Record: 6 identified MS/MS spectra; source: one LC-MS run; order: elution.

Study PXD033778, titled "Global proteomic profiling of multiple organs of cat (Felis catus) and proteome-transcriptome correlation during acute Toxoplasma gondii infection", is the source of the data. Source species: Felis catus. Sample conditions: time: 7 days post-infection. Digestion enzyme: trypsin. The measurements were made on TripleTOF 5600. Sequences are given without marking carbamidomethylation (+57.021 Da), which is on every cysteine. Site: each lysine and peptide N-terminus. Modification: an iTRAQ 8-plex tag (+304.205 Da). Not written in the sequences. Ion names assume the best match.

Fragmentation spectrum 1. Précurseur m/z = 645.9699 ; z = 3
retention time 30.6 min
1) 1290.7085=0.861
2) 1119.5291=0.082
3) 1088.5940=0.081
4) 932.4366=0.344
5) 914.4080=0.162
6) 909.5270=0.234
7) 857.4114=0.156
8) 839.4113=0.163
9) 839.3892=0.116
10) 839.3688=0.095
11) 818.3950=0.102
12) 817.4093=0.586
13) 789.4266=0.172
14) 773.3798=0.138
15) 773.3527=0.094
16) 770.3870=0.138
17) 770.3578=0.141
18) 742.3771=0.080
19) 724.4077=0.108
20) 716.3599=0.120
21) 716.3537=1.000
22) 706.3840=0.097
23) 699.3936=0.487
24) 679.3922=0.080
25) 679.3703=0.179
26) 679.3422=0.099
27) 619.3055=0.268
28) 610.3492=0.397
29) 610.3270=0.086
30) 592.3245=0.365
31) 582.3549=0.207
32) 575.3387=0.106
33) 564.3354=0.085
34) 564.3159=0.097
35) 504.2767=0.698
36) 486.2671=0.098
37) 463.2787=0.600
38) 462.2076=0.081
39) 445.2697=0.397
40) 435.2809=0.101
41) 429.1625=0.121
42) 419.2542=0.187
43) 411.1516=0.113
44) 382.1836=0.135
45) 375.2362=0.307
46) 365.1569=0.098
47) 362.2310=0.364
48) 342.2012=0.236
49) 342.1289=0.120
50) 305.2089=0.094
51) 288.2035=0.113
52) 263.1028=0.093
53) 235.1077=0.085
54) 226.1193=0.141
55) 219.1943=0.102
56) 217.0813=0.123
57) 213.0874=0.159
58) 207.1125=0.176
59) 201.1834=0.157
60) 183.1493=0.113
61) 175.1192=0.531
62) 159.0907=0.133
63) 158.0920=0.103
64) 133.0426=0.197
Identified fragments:
175.1192 → y1
288.2035 → y2
375.2362 → y3
504.2767 → y4
619.3055 → y5
716.3599 → y6
817.4093 → y7
932.4366 → y8
362.2310 → b1
463.2787 → b2
610.3492 → b3
770.3870 → b4
857.4114 → b5
1119.5291 → b7
158.0920 → y1-NH3
486.2671 → y4-H2O
914.4080 → y8-H2O
445.2697 → b2-H2O
839.4113 → b5-H2O
435.2809 → a2
582.3549 → a3
207.1125 → internal SF-CO
213.0874 → internal PD
217.0813 → internal DT
235.1077 → internal SF
263.1028 → internal FD
342.1289 → internal PDE
429.1625 → internal DTPD
133.0426 → imm(C(cam))
Proposed peptides:
#1 GTFCSFDTPDESIR, confident

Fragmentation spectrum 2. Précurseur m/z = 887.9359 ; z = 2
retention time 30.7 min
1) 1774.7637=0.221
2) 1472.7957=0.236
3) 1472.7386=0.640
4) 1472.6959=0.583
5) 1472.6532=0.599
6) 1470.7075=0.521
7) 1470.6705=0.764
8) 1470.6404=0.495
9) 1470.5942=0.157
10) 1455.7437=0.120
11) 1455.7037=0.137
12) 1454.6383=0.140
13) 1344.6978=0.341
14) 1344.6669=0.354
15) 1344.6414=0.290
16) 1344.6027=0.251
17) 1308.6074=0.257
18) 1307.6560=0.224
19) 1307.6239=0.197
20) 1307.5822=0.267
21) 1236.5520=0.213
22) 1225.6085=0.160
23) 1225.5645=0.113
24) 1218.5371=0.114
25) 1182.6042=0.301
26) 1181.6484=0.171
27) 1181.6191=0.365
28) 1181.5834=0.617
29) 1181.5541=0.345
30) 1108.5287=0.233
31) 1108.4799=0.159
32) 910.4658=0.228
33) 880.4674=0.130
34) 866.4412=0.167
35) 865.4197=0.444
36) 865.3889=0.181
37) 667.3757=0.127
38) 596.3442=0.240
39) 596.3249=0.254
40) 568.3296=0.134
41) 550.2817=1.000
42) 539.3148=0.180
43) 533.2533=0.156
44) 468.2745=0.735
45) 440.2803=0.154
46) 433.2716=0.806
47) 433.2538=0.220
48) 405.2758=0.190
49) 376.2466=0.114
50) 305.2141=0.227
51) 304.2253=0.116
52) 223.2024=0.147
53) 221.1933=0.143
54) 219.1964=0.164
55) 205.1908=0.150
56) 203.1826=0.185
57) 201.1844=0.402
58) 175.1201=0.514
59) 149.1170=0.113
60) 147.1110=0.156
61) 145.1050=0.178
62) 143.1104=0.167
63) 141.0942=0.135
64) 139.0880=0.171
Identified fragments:
175.1201 → y1
550.2817 → y4
865.4197 → y7
1108.5287 → y10
1236.5520 → y11
1307.6239 → y12
468.2745 → b1
539.3148 → b2
667.3757 → b3
910.4658 → b6
1225.6085 → b9
533.2533 → y4-NH3
1218.5371 → y11-H2O
440.2803 → a1
305.2141 → tag ion
Proposed peptides:
#1 YAQGADSVEPMFR, confident

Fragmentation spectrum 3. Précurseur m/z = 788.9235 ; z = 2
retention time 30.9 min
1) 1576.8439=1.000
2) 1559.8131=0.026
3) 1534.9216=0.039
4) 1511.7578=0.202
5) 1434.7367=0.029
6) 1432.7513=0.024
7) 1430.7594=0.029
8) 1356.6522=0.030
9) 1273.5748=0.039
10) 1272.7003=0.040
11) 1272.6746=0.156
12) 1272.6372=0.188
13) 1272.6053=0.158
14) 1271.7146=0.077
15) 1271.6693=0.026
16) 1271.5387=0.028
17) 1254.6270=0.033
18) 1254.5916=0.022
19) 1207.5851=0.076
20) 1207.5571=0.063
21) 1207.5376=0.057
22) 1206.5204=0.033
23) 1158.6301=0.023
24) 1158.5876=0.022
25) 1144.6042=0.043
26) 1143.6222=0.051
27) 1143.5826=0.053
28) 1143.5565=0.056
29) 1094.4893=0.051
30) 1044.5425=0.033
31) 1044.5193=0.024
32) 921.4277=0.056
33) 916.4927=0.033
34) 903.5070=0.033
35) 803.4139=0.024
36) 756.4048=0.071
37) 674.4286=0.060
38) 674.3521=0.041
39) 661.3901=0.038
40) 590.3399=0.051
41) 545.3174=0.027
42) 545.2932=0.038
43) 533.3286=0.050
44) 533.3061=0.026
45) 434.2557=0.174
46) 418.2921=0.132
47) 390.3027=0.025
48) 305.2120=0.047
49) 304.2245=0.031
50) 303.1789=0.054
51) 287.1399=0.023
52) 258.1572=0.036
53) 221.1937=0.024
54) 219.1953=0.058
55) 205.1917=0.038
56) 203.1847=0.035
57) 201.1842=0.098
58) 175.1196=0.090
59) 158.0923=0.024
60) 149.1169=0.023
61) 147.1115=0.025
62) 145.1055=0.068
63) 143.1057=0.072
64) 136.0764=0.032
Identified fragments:
175.1196 → y1
303.1789 → y3
674.3521 → y6
1044.5425 → y9
1143.5826 → y10
434.2557 → b1
533.3286 → b2
661.3901 → b3
903.5070 → b5
158.0923 → y1-NH3
305.2120 → tag ion
Proposed peptides:
#1 EVQLEELEAGR, probable

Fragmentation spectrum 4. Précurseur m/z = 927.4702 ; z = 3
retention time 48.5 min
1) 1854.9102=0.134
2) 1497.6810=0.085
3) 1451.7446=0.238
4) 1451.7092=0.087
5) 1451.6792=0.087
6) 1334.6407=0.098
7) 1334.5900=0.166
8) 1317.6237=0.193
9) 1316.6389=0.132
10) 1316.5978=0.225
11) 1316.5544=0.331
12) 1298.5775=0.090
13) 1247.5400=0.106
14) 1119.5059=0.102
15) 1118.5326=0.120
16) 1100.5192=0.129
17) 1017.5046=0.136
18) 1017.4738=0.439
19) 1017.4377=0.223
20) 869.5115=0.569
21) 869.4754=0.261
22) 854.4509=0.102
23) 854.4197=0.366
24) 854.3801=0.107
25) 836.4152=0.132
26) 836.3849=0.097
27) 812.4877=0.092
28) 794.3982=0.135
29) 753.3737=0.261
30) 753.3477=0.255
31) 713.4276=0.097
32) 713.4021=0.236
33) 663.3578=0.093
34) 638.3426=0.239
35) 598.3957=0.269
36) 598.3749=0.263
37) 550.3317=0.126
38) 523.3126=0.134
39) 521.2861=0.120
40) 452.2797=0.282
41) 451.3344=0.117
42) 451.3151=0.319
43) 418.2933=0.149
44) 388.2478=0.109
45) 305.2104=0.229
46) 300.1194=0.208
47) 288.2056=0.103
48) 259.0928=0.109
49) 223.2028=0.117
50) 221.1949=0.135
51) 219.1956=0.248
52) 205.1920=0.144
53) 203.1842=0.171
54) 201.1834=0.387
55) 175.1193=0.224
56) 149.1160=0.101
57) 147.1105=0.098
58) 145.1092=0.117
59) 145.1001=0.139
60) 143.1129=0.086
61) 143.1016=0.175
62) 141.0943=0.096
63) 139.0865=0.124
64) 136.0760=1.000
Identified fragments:
451.3151 → y1
598.3957 → y2
713.4021 → y3
812.4877 → y4
869.5115 → y5
452.2797 → b1
523.3126 → b2
638.3426 → b3
753.3737 → b4
854.4197 → b5
1017.4738 → b6
1118.5326 → b7
1334.5900 → b9
1497.6810 → b10
836.4152 → b5-H2O
1100.5192 → b7-H2O
1316.5978 → b9-H2O
136.0760 → imm(Y)
305.2104 → tag ion
Proposed peptides:
#1 FADDTYTESYISTIGVDFK, confident

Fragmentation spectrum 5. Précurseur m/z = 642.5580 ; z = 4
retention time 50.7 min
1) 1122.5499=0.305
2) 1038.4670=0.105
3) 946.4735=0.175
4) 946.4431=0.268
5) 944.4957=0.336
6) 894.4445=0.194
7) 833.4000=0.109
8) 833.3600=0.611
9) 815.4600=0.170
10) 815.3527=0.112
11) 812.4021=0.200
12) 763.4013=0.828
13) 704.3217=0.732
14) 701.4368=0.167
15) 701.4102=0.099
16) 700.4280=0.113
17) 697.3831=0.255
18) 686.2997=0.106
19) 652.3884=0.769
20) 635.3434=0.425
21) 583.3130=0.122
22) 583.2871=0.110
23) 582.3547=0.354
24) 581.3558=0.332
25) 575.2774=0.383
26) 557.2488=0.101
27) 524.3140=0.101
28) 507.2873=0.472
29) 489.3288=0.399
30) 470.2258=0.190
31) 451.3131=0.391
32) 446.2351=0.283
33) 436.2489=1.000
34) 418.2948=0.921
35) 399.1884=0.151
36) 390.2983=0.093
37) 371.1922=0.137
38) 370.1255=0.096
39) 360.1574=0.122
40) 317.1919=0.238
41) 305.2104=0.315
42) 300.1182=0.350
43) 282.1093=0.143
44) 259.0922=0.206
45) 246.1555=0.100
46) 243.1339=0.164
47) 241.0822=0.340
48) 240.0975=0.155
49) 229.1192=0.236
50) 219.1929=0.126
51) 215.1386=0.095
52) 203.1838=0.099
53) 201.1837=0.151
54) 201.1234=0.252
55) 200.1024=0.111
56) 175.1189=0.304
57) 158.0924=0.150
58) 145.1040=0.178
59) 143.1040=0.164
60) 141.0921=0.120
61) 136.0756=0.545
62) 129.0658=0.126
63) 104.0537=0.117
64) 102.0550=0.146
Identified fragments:
175.1189 → y1
246.1555 → y2
317.1919 → y3
446.2351 → y4
575.2774 → y5
704.3217 → y6
833.3600 → y7
946.4431 → y8
436.2489 → b1
507.2873 → b2
635.3434 → b3
763.4013 → b4
894.4445 → b5
1122.5499 → b7
158.0924 → y1-NH3
686.2997 → y6-H2O
815.3527 → y7-H2O
360.1574 → internal MLD
371.1922 → internal EQL
102.0550 → imm(E)
104.0537 → imm(M)
305.2104 → tag ion
Proposed peptides:
#1 MAQQMLDLEEQLEEEEAAR, confident

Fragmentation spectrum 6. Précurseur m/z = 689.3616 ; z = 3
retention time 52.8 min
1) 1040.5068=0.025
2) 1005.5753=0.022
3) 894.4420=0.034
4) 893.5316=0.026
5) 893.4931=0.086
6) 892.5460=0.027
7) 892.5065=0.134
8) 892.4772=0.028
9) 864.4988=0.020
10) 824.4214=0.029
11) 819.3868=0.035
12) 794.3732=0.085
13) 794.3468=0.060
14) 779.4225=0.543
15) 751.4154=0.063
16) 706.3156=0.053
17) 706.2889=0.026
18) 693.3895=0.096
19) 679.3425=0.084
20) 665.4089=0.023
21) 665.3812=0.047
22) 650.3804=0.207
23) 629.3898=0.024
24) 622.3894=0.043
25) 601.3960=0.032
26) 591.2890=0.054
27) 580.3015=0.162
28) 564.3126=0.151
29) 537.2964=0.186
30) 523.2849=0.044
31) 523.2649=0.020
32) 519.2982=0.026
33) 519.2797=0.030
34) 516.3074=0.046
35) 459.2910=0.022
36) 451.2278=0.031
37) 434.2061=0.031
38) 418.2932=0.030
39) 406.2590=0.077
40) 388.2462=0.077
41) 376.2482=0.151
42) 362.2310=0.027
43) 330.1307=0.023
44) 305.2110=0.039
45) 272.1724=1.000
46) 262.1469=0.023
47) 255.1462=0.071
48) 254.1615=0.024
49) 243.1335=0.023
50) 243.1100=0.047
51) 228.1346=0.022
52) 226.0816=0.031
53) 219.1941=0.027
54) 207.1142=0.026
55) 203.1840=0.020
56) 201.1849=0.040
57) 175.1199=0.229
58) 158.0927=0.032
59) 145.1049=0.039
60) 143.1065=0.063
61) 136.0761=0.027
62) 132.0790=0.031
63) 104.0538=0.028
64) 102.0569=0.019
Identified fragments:
175.1199 → y1
272.1724 → y2
591.2890 → y5
706.3156 → y6
819.3868 → y7
406.2590 → b1
537.2964 → b2
650.3804 → b3
779.4225 → b4
892.5065 → b5
158.0927 → y1-NH3
254.1615 → y2-H2O
255.1462 → y2-NH3
519.2982 → b2-H2O
622.3894 → a3
228.1346 → internal IN
243.1100 → internal NQ
243.1335 → internal LE
104.0538 → imm(M)
305.2110 → tag ion
Proposed peptides:
#1 TMLELINQLDGFDPR, confident